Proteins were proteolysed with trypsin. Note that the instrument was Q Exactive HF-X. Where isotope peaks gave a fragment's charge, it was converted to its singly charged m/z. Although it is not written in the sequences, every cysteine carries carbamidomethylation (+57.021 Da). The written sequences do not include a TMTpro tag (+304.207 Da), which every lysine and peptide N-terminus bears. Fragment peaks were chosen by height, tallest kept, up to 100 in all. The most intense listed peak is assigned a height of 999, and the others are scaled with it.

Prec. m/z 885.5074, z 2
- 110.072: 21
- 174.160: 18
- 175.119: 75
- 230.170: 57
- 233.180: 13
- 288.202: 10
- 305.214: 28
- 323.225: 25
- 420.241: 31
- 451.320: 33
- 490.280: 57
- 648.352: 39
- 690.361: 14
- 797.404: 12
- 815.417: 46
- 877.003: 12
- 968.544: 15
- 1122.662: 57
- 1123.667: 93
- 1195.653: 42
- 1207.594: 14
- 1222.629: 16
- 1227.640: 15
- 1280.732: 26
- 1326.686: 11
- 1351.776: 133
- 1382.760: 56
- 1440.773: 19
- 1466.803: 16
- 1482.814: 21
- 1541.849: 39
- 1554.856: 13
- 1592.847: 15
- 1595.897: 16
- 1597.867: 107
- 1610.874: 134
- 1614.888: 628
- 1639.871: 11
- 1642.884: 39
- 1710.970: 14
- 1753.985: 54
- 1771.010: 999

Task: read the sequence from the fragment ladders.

The precursor ion (m/z 885.5074, charge 2+) has a neutral mass of 1769.000 Da.

From the C-terminus, the y series, with water plus one proton (19.018) as its origin:
y1 175.119: +156.101 = R
y2 288.202: +113.083 = L/I
y4 490.280: +202.078 = maybe A + M, or D + S, or T + T; order not shown
y6 690.361: +200.081 = maybe A + E; order not shown
y7 1122.662: +432.301 = K(+304.21)
MH+ exceeds the last y ion by 647.35, corresponding to a gap of unknown composition

b series, reading in from the N-terminus, initial value a proton (1.007):
b1 420.241: +419.234 = D with the terminal +304.21
b3 648.352: +228.111 = maybe D + L/I, or E + V, or M + P; order not shown
b 1280.732: +632.380 = a gap of unknown composition
b 1351.776: +71.044 = A
b 1482.814: +131.038 = M
b 1595.897: +113.083 = L/I
Last b -> MH+ - H2O (whole peptide): 156.10 = R

Result: D[228.111 Da]K[200.081 Da]AMLR, incomplete where a mass is shown. Each L may be isoleucine.

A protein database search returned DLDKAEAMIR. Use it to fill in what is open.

LD weighs 228.111, for the gap of 228.111.
AE weighs 200.080, for the gap of 200.081.
Calculated mass 1769.000 Da; observed 1769.000 Da.

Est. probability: 99%
Assigned peaks: 175.119 y1; 288.202 y2; 305.214 intact tag; 420.241 b1; 490.280 y4; 648.352 b3; 690.361 y6; 1122.662 y7; 1280.732 b6; 1351.776 b7; 1482.814 b8; 1595.897 b9